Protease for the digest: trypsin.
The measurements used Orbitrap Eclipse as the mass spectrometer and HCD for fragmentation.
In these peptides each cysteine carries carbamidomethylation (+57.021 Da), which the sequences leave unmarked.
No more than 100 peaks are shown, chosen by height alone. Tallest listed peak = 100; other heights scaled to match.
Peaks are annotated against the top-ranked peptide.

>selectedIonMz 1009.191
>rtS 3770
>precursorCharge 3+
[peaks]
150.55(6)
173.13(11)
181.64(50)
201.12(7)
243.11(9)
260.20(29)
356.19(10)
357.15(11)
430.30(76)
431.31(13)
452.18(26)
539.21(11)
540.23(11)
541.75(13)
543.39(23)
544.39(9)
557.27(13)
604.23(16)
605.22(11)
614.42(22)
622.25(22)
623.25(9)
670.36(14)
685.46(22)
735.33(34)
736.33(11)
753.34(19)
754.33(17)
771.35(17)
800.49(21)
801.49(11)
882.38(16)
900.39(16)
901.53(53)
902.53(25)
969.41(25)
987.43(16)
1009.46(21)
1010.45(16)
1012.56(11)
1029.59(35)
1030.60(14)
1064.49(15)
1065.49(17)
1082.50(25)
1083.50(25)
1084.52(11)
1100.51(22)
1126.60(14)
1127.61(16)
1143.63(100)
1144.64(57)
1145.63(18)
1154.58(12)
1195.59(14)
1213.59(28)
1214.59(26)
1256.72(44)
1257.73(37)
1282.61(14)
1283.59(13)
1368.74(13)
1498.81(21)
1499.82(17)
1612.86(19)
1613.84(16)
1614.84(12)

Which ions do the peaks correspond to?
173.13: SL-CO internal | 201.12: SL internal | 243.11: NQ internal | 260.20: y2 | 356.19: NQL internal | 357.15: NNQ internal | 430.30: y4 | 431.31: y4 M+1 | 452.18: b4-H2O | 539.21: b5-H2O | 543.39: y5 | 544.39: y5 M+1 | 614.42: y6 | 685.46: y7 | 753.34: b7-H2O | 754.33: b7-NH3 | 771.35: b7 | 800.49: y8 | 801.49: y8 M+1 | 882.38: b8-H2O | 900.39: b8 | 901.53: y9 | 902.53: y9 M+1 | 969.41: b9-H2O | 987.43: b9 | 1012.56: y10-NH3 | 1029.59: y10 | 1030.60: y10 M+1 | 1082.50: b10-H2O | 1083.50: b10-H2O M+1 | 1100.51: b10 | 1126.60: y11-NH3 | 1127.61: y11-NH3 M+1 | 1143.63: y11 | 1144.64: y11 M+1 | 1145.63: y11 M+2 | 1195.59: b11-H2O | 1213.59: b11 | 1214.59: b11 M+1 | 1256.72: y12 | 1257.73: y12 M+1 | 1282.61: b12-H2O | 1283.59: b12-NH3 | 1498.81: y14 | 1499.82: y14 M+1 | 1612.86: y15

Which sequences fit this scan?
EPENSTIESLISINNQLNQTDAAIGILK (almost certain)

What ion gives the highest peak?
m/z 1143.63 is y11: the last 11 residues (NQTDAAIGILK), charge 1+.

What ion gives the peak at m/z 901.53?
Identity of m/z 901.53: y9 - the last 9 residues (TDAAIGILK), charge 1+.

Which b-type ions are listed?
b7, b8, b9, b10 and b11.